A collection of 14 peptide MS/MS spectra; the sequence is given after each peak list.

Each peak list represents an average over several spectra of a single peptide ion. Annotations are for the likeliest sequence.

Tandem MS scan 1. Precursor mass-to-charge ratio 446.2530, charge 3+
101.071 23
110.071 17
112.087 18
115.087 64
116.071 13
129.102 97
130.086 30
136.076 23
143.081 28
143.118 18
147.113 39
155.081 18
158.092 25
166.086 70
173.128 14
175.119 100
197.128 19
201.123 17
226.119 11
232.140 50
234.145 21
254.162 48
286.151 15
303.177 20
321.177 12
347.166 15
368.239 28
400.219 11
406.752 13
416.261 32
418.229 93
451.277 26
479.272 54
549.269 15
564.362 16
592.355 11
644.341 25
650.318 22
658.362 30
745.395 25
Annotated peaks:
* 101.071 = imm(Q)
* 112.087 = imm(R-17)
* 158.092 = y1-17
* 175.119 = y1
* 254.162 = b2
* 286.151 = y2-17
* 303.177 = y2
* 416.261 = y3
* 451.277 = a4
* 479.272 = b4
* 564.362 = a5
* 592.355 = b5
* 658.362 = y6
* 745.395 = y7
Leading candidate: RPPQLSGGQLQR
Conf.: 99%
Could also be: n/a

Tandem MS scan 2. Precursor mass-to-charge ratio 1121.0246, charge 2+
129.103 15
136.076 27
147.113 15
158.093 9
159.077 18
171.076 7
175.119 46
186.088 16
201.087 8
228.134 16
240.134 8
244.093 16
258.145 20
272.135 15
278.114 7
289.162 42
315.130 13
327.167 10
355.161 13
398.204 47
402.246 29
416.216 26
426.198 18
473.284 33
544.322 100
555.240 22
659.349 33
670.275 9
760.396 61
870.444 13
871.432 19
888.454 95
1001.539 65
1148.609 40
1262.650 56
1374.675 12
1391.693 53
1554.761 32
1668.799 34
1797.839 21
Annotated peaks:
* 136.076 = imm(Y)
* 158.093 = y1-17
* 175.119 = y1
* 201.087 = int. AE
* 228.134 = int. IN
* 240.134 = b3-18
* 244.093 = int. EN
* 258.145 = b3
* 272.135 = y2-17
* 278.114 = int. NY
* 289.162 = y2
* 315.130 = int. AEN
* 355.161 = b4-18
* 402.246 = y3
* 426.198 = b5-18
* 473.284 = y4
* 544.322 = y5
* 555.240 = b6-18
* 659.349 = y6
* 670.275 = b7-17
* 760.396 = y7
* 870.444 = y8-18
* 871.432 = y8-17
* 888.454 = y8
* 1001.539 = y9
* 1148.609 = y10
* 1262.650 = y11
* 1374.675 = y12-17
* 1391.693 = y12
* 1554.761 = y13
* 1668.799 = y14
* 1797.839 = y15
Leading candidate: SGLN[+0.9840]AENYENFIQTDAAINR
Conf.: 99%
Could also be: n/a

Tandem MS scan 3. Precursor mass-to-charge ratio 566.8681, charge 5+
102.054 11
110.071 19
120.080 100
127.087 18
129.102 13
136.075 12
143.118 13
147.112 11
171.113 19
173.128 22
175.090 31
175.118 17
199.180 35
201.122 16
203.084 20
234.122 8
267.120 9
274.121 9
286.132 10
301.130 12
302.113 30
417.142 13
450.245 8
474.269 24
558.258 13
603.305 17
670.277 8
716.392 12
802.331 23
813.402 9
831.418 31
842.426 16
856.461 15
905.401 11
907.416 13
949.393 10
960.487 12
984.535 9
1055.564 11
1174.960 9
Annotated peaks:
* 102.054 = imm(E)
* 110.071 = imm(H)
* 120.080 = imm(F)
* 175.118 = y1
* 450.245 = y4
* 558.258 = b5
* 670.277 = b6-17
* 802.331 = b7
* 842.426 = y8
* 949.393 = b8
Leading candidate: RGTENEDFM[+15.9949]FLNLGPNHPSAHGAFR
Conf.: 90%
Could also be: n/a

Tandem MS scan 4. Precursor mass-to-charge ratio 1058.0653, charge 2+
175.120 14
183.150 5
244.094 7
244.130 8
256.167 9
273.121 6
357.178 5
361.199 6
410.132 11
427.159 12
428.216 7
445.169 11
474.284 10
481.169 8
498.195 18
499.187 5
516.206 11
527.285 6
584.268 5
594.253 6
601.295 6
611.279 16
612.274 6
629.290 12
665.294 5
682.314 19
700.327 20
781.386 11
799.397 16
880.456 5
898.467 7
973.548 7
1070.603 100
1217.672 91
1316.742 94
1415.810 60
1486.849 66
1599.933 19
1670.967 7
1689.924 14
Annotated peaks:
* 175.120 = y1
* 244.094 = int. GDA
* 256.167 = int. ALA
* 273.121 = b3
* 357.178 = int. GDAL
* 361.199 = y2
* 427.159 = b5-18
* 445.169 = b5
* 474.284 = y3
* 498.195 = b6-18
* 516.206 = b6
* 601.295 = a7
* 611.279 = b7-18
* 612.274 = b7-18+i
* 629.290 = b7
* 682.314 = b8-18
* 700.327 = b8
* 781.386 = b9-18
* 799.397 = b9
* 880.456 = b10-18
* 898.467 = b10
* 973.548 = y8
* 1070.603 = y9
* 1217.672 = y10
* 1316.742 = y11
* 1415.810 = y12
* 1486.849 = y13
* 1599.933 = y14
* 1670.967 = y15
Leading candidate: SGQGDALAVVFPGSLLELWR
Conf.: 99%
Could also be: n/a

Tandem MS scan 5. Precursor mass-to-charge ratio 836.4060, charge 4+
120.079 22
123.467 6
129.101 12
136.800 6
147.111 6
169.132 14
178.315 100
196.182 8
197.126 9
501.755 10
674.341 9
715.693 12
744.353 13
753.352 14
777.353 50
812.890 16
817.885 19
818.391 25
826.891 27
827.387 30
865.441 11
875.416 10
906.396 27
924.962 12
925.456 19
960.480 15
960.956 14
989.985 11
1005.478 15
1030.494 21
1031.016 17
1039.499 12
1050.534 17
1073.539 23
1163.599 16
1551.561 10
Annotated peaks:
* 120.079 = imm(F)
* 129.101 = y1-18
* 147.111 = y1
* 169.132 = int. PV-28
* 197.126 = int. PV
* 501.755 = b8(2+)
* 744.353 = b13-18(2+)
* 753.352 = b13(2+)
* 777.353 = y7
* 817.885 = b14-18(2+)
* 818.391 = b14-18(2+)+i
* 826.891 = b14(2+)
* 827.387 = b14(2+)+i
* 865.441 = b7
* 875.416 = b15(2+)
* 906.396 = y8
* 1030.494 = b19-18(2+)
* 1039.499 = b19(2+)
* 1073.539 = b9
Leading candidate: RLIDYGFHAPTM[+15.9949]SFPVAGTLM[+15.9949]VEPTESESK
Conf.: 90%
Could also be: n/a

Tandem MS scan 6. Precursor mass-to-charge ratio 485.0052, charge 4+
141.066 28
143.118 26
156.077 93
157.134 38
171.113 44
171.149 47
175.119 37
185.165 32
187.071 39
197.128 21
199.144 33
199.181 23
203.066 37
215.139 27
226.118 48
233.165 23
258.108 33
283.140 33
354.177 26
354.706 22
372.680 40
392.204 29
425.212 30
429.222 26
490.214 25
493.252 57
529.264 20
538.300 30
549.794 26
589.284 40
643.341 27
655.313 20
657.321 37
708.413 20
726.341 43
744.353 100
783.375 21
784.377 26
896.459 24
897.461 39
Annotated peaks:
* 156.077 = y1
* 203.066 = b2
* 283.140 = int. PQG
* 354.177 = int. PQGA
* 372.680 = y7(2+)
* 392.204 = y3
* 425.212 = int. PQGAA
* 429.222 = y8(2+)
* 493.252 = y10(2+)
* 529.264 = y4
* 538.300 = int. PQGAAI
* 549.794 = y11(2+)
* 657.321 = y6
* 726.341 = b8
* 744.353 = y7
Leading candidate: SDVPQGAAILGAISGAHHVH
Conf.: 99%
Could also be: n/a

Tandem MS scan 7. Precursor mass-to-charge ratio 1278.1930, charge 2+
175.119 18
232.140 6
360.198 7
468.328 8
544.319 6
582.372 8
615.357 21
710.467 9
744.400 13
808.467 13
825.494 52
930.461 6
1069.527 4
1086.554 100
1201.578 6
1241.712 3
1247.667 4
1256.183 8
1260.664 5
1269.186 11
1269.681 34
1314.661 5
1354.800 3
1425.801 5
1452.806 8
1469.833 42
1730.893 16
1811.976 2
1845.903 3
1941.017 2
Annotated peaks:
* 175.119 = y1
* 232.140 = y2
* 360.198 = y3
* 468.328 = b4
* 544.319 = y5
* 582.372 = b5
* 615.357 = y6
* 710.467 = b6
* 744.400 = y7
* 808.467 = b7-17
* 825.494 = b7
* 930.461 = y9
* 1069.527 = y11-17
* 1086.554 = y11
* 1201.578 = y12
* 1241.712 = b11
* 1269.186 = precursor-18(2+)
* 1269.681 = precursor-17(2+)
* 1314.661 = y13
* 1354.800 = b12
* 1452.806 = b13-17
* 1469.833 = b13
* 1730.893 = y17
* 1811.976 = b17
* 1845.903 = y18
* 1941.017 = b18
Leading candidate: RVVINKDTTTIIDGVGEEAAIQGR
Conf.: 99%
Could also be: n/a

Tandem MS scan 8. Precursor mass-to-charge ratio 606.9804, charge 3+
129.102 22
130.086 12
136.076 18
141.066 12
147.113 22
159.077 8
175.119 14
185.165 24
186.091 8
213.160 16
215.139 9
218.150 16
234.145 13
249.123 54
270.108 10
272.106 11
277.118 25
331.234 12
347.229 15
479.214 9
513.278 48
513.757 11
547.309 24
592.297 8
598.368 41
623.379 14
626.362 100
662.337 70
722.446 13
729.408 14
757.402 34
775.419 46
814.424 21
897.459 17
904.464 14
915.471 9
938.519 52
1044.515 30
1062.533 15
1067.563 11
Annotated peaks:
* 129.102 = y1-18
* 130.086 = y1-17
* 141.066 = int. GT-18
* 147.113 = y1
* 159.077 = int. GT
* 218.150 = y2
* 331.234 = y3
* 513.278 = b5
* 513.757 = b10-18(2+)
* 547.309 = y5
* 598.368 = a6
* 626.362 = b6
* 662.337 = y6
* 729.408 = a7
* 757.402 = b7
* 775.419 = y7
* 814.424 = b8
* 897.459 = b9-18
* 904.464 = y8
* 915.471 = b9
* 1044.515 = b10
* 1062.533 = y10
Leading candidate: RGELGIMGTELN[+0.9840]SELAK
Conf.: 99%
Could also be: n/a

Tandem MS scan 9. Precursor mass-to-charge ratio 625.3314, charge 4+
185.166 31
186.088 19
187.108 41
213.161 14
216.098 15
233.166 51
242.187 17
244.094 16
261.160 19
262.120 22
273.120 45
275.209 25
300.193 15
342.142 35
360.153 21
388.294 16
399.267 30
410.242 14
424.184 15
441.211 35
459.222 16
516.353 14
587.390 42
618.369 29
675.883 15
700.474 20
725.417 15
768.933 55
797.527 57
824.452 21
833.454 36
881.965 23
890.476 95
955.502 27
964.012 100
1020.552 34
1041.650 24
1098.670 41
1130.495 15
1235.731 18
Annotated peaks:
* 185.166 = int. VI-28
* 186.088 = int. GQ
* 187.108 = int. SV
* 213.161 = int. VI
* 216.098 = int. QS
* 233.166 = int. IF-28
* 242.187 = int. LK
* 244.094 = int. NE
* 261.160 = int. IF
* 262.120 = int. FN
* 273.120 = b3
* 275.209 = y2
* 300.193 = int. SVI
* 342.142 = b4-18
* 360.153 = b4
* 388.294 = y3
* 399.267 = y7(2+)
* 410.242 = int. PLAQ
* 441.211 = b5-18
* 459.222 = b5
* 516.353 = y4
* 587.390 = y5
* 618.369 = y11(2+)
* 675.883 = y12(2+)
* 700.474 = y6
* 725.417 = y13(2+)
* 768.933 = y14(2+)
* 797.527 = y7
* 824.452 = y15-18(2+)
* 833.454 = y15(2+)
* 881.965 = y16-17(2+)
* 890.476 = y16(2+)
* 955.502 = y17-17(2+)
* 964.012 = y17(2+)
* 1020.552 = y18(2+)
* 1041.650 = y9
* 1098.670 = y10
* 1235.731 = y11
Leading candidate: SGQSVIFNESVDHGPFPLAQLKK
Conf.: 99%
Could also be: n/a

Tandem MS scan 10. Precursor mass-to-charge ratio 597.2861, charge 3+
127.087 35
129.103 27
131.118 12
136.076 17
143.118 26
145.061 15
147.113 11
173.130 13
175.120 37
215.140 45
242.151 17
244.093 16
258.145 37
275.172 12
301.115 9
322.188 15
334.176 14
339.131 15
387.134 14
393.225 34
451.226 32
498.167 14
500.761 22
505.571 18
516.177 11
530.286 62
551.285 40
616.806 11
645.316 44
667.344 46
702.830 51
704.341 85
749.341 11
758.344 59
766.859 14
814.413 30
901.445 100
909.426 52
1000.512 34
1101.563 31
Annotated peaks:
* 145.061 = b2
* 175.120 = y1
* 242.151 = int. LQ
* 244.093 = int. QD
* 258.145 = b3
* 301.115 = int. QDG
* 322.188 = y2
* 334.176 = y5(2+)
* 393.225 = y3
* 451.226 = y7(2+)
* 500.761 = y8(2+)
* 530.286 = y4
* 551.285 = y9(2+)
* 616.806 = y10(2+)
* 645.316 = y11(2+)
* 667.344 = y5
* 702.830 = y12(2+)
* 758.344 = y13-17(2+)
* 766.859 = y13(2+)
* 814.413 = y6
* 901.445 = y7
* 1000.512 = y8
* 1101.563 = y9
Leading candidate: SGLQDGMTVSFHHAFR
Conf.: 99%
Could also be: n/a

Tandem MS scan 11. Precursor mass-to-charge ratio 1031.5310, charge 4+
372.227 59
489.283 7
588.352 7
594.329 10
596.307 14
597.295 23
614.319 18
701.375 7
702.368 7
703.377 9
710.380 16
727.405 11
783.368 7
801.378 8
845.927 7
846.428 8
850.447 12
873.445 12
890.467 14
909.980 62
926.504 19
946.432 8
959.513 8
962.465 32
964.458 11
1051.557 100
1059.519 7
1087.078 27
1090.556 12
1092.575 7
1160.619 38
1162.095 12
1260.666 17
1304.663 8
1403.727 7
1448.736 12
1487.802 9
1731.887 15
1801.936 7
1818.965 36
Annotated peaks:
* 372.227 = y3
* 596.307 = b6-18
* 597.295 = b6-17
* 614.319 = b6
* 701.375 = y19(3+)
* 710.380 = b7-17
* 727.405 = b7
* 873.445 = b8-17
* 890.467 = b8
* 909.980 = y16(2+)
* 959.513 = y17(2+)
* 962.465 = y8
* 1051.557 = y19(2+)
* 1087.078 = y20(2+)
* 1090.556 = y9
* 1160.619 = y21(2+)
* 1260.666 = y11
* 1304.663 = b12
* 1403.727 = b13
* 1487.802 = y13
* 1801.936 = y16-17
* 1818.965 = y16
Leading candidate: SLIDNALYGTQQVADTLFAPSVPYANLGLKPSQYDPQK
Conf.: 90%
Could also be: n/a

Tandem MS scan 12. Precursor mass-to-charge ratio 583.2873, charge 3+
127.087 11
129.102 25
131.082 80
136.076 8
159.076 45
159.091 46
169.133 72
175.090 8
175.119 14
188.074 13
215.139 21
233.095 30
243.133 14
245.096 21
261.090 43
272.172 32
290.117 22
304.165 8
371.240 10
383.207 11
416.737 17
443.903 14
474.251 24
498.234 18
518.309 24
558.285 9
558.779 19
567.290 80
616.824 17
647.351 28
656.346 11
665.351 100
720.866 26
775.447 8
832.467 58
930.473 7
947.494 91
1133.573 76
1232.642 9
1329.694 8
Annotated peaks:
* 131.082 = a2
* 159.076 = b2
* 159.091 = imm(W)
* 175.119 = y1
* 233.095 = int. ME-28
* 261.090 = int. ME
* 272.172 = y2
* 290.117 = b3
* 371.240 = y3
* 383.207 = int. PVW
* 416.737 = y7(2+)
* 474.251 = y8(2+)
* 498.234 = int. PVWN[+0.9840]
* 518.309 = y4
* 558.285 = y9-18(2+)
* 558.779 = y9-17(2+)
* 567.290 = y9(2+)
* 616.824 = y10(2+)
* 647.351 = y5
* 656.346 = y11-18(2+)
* 665.351 = y11(2+)
* 720.866 = y12-18(2+)
* 775.447 = y6
* 832.467 = y7
* 930.473 = y8-17
* 947.494 = y8
* 1133.573 = y9
* 1232.642 = y10
* 1329.694 = y11
Leading candidate: SAMEPVWN[+0.9840]GKEFVPR
Conf.: 99%
Could also be: n/a

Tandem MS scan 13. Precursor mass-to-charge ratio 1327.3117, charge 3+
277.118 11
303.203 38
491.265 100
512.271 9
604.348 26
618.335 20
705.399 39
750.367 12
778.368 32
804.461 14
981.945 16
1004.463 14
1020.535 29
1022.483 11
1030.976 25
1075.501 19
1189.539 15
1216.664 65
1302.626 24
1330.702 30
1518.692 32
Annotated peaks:
* 277.118 = int. FE
* 303.203 = y3
* 491.265 = y5
* 512.271 = int. PVSEV
* 604.348 = y6
* 618.335 = b5
* 705.399 = y7
* 750.367 = a6
* 778.368 = b6
* 804.461 = y8
* 1004.463 = b8
* 1020.535 = y10
* 1030.976 = b17(2+)
* 1075.501 = b9
* 1189.539 = b10
* 1216.664 = y12
* 1302.626 = b11
* 1330.702 = y13
* 1518.692 = b13
Leading candidate: RFSLNC[+57.0215]PEANLSEWEQVIFEEANPVSEVTIGMVGK
Conf.: 90%
Could also be: n/a

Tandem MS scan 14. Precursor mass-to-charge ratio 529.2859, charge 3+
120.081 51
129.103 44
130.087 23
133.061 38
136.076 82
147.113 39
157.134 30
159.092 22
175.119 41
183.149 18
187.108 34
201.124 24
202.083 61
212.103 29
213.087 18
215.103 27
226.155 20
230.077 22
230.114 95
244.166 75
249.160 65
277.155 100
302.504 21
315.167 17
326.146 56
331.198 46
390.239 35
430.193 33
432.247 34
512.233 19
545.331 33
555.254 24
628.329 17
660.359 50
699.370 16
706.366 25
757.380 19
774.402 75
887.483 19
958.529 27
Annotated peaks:
* 129.103 = y1-18
* 130.087 = y1-17
* 147.113 = y1
* 202.083 = b2
* 226.155 = y2-18
* 244.166 = y2
* 315.167 = b3
* 331.198 = y3
* 430.193 = b4
* 432.247 = y4
* 512.233 = b5-17
* 545.331 = y5
* 628.329 = b6
* 660.359 = y6
* 699.370 = b7
* 757.380 = y7-17
* 774.402 = y7
* 887.483 = y8
* 958.529 = y9
Leading candidate: SNIDVVAINDLTSPK
Conf.: 99%
Could also be: n/a

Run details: Sampled organism(s): Escherichia coli. Method used for fragmentation: HCD.